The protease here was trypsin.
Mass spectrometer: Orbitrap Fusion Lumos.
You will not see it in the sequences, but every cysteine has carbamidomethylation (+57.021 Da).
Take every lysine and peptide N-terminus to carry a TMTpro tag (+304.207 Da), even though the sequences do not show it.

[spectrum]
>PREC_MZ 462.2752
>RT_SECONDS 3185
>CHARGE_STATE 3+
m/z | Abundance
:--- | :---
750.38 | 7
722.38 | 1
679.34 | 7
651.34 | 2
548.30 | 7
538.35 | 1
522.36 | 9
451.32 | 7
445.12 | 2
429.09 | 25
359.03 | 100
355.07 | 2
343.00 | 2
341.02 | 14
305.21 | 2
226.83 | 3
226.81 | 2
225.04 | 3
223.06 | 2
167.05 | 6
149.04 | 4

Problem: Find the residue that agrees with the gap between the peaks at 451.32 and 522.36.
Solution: Between the peaks lies a gap of 71.04, matching alanine (A), for which the residue mass is 71.04.

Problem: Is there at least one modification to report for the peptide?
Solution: No, none.

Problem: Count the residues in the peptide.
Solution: It has 8 residues.

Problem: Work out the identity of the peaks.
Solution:
* 451.32 = y1
* 522.36 = y2
* 548.30 = b3
* 679.34 = b4
* 750.38 = b5
* 651.34 = a4
* 722.38 = a5
* 305.21 = intact tag

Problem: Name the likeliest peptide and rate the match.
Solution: GEGMAIAK (confidence 0.99)

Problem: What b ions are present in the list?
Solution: b3, b4 and b5.